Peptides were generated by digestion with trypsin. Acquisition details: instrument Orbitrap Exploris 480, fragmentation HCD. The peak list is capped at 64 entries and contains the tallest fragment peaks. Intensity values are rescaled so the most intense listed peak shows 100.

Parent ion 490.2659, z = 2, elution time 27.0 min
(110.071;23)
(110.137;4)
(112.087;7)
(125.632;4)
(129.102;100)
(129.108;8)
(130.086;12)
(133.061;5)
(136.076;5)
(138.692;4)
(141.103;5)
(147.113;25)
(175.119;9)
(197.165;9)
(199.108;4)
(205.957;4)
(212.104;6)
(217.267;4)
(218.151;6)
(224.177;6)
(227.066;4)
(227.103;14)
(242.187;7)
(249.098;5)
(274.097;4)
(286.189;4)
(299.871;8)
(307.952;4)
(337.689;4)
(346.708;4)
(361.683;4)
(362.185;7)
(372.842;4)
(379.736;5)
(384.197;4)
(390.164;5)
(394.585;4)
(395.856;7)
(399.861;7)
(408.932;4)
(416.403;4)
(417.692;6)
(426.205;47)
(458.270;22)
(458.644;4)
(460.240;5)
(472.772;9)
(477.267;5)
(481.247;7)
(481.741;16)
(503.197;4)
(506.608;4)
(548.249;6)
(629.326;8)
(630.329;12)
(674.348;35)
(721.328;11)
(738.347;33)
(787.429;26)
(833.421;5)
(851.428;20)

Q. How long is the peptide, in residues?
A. The peptide has 10 residues.

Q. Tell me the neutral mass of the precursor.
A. It is 978.517 Da, since (m/z − 1.00728) × 2 gives that value.

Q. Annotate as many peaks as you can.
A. [(129.102, "y1-H2O"), (130.086, "y1-NH3"), (147.113, "y1"), (218.151, "y2"), (224.177, "b2-H2O"), (242.187, "b2"), (458.270, "parent-CH4SO++"), (460.240, "y5-NH3"), (477.267, "y5"), (674.348, "y8-CH4SO"), (721.328, "y8-NH3"), (738.347, "y8"), (787.429, "y9-CH4SO"), (833.421, "b9"), (851.428, "y9")]

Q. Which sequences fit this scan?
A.
1. KLGGM[+15.9949]TGTAK 0.99

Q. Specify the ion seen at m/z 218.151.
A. The signal at m/z 218.151 corresponds to y2, namely the last 2 residues (AK), charge 1+.

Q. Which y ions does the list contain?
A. y1, y2, y5, y8 and y9.

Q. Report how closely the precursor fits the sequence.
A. Expected m/z 490.2657; deviation +0.4 ppm.